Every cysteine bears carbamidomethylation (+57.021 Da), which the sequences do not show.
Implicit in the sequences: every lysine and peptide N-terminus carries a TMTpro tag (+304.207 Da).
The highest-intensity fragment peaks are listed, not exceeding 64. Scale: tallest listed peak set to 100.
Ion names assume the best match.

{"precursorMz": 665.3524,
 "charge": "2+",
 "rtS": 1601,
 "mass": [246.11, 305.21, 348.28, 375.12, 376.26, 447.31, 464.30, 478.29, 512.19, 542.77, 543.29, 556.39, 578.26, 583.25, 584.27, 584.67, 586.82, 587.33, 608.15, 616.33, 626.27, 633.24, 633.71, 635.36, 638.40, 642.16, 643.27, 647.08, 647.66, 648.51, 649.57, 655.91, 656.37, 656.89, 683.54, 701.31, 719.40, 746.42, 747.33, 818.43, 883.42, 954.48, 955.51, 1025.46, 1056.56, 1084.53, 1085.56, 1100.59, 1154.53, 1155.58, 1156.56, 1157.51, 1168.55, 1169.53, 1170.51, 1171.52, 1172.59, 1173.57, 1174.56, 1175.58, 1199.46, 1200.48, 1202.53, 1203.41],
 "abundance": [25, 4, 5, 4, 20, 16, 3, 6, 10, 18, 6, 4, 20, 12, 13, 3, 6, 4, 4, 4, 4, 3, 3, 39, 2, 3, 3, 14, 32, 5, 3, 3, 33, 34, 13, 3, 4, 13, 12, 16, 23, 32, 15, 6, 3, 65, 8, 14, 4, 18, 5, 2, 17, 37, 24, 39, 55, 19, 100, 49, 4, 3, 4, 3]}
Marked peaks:
  246.11 y2
  348.28 a1
  375.12 y3
  376.26 b1
  447.31 b2
  512.19 y4
  542.77 b7++
  556.39 a3
  578.26 b8++
  583.25 y5
  584.27 b3
  656.37 precursor-H2O++
  719.40 a4
  746.42 y6
  818.43 b5
  883.42 y7
  954.48 y8
  1056.56 a7
  1084.53 b7
  1085.56 b7 isotope
  1155.58 b8
  1156.56 b8 isotope
Leading candidate: AAHYAHEAR (0.99)
Mods: only the fixed ones
Calculated mass: 1328.6910 Da
Mass error: -0.6 ppm
Intensity explained: 37%
Source protein: Cys-tRNA(Pro) deacylase YbaK (KY5_4088c, A0A291QC71)
Position in protein: 36-44
Neutral mass: 1328.690 Da

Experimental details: The biological source of the sample is Streptomyces formicae. Recorded for this sample: material: whole-cell biomass; medium: SFM agar; time: 5 days growth. The protein sample was treated with trypsin for digestion. Note that the data were acquired on Orbitrap Eclipse with CID fragmentation. Fragments were measured at unit resolution, so match them within 0.5 m/z.